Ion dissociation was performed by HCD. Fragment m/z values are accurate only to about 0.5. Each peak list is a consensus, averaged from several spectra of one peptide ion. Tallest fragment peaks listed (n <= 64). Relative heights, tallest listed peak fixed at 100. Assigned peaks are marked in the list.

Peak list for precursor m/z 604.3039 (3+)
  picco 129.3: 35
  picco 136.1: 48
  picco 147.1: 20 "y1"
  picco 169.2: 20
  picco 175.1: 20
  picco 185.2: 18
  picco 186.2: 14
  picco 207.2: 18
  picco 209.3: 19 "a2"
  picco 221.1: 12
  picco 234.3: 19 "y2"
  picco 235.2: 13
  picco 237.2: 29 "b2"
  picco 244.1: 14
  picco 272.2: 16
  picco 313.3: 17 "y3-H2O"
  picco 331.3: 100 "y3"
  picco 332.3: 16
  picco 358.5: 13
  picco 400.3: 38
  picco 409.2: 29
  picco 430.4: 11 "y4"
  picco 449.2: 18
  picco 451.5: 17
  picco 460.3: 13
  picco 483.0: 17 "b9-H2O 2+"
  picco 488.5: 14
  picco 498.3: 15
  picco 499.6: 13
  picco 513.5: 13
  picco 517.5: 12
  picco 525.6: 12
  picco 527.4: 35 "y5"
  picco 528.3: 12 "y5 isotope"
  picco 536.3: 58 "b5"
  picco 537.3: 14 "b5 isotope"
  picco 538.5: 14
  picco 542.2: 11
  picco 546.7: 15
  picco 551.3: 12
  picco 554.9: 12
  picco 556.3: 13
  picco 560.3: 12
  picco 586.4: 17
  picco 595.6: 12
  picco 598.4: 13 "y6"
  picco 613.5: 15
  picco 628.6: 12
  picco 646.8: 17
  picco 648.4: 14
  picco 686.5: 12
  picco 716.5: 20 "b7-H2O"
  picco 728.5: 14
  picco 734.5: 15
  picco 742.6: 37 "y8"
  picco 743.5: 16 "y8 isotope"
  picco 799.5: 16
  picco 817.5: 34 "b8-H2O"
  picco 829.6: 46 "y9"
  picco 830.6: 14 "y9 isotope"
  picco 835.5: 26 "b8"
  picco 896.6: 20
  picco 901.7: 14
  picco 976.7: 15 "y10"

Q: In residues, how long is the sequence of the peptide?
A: It has 18 residues.

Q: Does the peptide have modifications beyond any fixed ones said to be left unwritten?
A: None to report.

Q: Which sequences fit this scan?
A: HVSPDPTTFSGSAPVPSK (firm, 99%)

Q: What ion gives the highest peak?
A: The identity of the m/z 331.3 peak is y3: the last 3 residues (PSK), charge 1+.